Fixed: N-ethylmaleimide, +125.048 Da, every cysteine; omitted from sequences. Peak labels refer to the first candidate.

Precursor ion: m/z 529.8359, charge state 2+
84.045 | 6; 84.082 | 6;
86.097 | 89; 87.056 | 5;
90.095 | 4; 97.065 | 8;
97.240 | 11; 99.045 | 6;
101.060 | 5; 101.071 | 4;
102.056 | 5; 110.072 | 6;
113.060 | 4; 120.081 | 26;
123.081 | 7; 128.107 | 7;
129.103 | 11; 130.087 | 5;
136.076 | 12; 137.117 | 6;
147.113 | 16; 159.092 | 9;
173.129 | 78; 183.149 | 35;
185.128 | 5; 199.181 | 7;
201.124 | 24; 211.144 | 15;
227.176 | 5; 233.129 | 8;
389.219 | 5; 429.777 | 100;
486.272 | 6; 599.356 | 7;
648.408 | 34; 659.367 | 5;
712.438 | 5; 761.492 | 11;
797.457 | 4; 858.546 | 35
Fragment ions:
  429.78 y7++
  86.10 L/I immonium
  173.13 a2+
  858.55 y7+
  183.15 IP-CO internal
  648.41 y5+
  120.08 F immonium
  201.12 b2+
  147.11 y1+
  211.14 IP internal
  129.10 y1-H2O+
  761.49 y6+
  599.36 PIFQL internal
  199.18 LL-CO internal
  486.27 PIFQ internal
  84.05 Q-NH3 immonium
  84.08 K-NH3 immonium
  130.09 y1-NH3+
  389.22 IFQ internal
  712.44 PIFQLL internal
  227.18 LL internal
  101.07 Q immonium
Peptide: SIPIFQLLK
Probability correct: 98%
Modifications: none | Mass error: +3.5 ppm | Bonds covered: 4 of 8 | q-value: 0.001 | Source protein: RE40923p (BcDNA:RE40923, Q8I0T1) | Location: 289-297 | Taxon: Drosophila melanogaster | Observed mass: 1057.657 Da | Stretches of unproven order: S1-I2, F5-L8

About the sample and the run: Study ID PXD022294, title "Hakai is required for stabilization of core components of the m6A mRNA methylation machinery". Source species: Drosophila melanogaster. The sample: strain: S2R+; material: cells; silac mix: Hakai knockdown (heavy) vs lacZ control knockdown (light), forward. Proteolysis: trypsin. Setup: Q Exactive Plus, HCD.